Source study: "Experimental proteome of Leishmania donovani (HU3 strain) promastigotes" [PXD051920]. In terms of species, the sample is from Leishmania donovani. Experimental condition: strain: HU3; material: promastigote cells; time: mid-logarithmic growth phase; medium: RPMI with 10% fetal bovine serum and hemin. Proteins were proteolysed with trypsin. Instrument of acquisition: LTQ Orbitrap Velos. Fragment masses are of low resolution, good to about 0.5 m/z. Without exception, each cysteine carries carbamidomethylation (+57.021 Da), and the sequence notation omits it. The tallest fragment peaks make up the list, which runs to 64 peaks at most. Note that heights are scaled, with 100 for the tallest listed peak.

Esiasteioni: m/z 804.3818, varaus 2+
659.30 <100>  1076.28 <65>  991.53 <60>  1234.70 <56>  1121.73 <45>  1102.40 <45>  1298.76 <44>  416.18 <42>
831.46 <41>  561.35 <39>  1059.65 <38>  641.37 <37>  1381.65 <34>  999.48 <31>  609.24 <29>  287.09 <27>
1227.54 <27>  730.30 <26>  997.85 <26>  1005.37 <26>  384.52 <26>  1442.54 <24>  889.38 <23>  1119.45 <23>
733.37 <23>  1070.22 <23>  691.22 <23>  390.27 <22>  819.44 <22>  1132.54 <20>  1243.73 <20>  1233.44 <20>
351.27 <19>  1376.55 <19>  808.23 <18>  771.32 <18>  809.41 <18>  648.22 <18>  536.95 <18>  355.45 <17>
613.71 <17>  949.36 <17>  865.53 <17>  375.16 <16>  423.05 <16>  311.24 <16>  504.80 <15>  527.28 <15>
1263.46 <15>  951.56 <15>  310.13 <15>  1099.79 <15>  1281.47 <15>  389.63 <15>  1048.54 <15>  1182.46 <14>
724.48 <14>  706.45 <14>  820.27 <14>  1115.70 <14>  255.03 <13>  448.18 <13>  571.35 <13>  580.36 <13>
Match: NIFIECTAPDHYK - 99%
PTMs: only the fixed ones; Formula: C72H106N18O22S; Mass error: +2.5 ppm; Matched intensity: 24%; Observed mass: 1606.749 Da
Fragment ions: y(2)+ at 310.13, y(5)+ at 659.30, y(6)+ at 730.30, y(7)+ at 831.46, y(7)++ at 416.18, y(8)+ at 991.53, y(10)+ at 1233.44, b(3)+ at 375.16, b(8)+ at 949.36, b(11)+ at 1298.76